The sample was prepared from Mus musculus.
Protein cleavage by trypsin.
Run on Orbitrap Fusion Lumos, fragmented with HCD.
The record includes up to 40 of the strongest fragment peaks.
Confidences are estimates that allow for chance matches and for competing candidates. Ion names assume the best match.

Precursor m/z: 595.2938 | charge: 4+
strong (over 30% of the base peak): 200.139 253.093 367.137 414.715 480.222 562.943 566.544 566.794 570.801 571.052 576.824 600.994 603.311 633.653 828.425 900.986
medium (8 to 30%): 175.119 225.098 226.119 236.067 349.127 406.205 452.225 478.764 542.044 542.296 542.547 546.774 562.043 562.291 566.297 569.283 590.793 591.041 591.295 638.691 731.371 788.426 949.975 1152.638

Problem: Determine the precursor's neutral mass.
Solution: 2377.146 Da, found by subtracting 1.00728 from the m/z and multiplying the difference by 4.

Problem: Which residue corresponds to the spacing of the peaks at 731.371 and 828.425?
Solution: The peaks are 97.054 apart, matching proline (P) with residue mass 97.053.

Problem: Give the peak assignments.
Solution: 175.12 y(1), 603.31 y(5), 731.37 y(6), 828.43 y(7), 414.72 y(7)++, 478.76 y(8)++, 1152.64 y(10), 576.82 y(10)++, 949.98 y(16)++, 633.65 y(16)+++, 253.09 b(2), 367.14 b(3), 480.22 b(4), 406.21 y(7)-NH3++, 788.43 y(14)-H3PO4++, 900.99 y(16)-H3PO4++, 349.13 b(3)-H2O, 225.10 a(2), 452.23 a(4), 570.80 precursor-H3PO4++++, 590.79 precursor-H2O++++, 591.04 precursor-NH3++++, 226.12 internal PQ, 571.05 precursor-H3PO4++++ isotope, 591.30 precursor-NH3++++ isotope

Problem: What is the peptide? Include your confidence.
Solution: DHNIPQES[+79.9663]PKPVKPQGELER
Reliability: firm, 99%

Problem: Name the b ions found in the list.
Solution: b2, b3 and b4.

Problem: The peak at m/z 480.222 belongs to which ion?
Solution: That peak, m/z 480.222, is b(4): the first 4 residues (DHNI), charge 1+.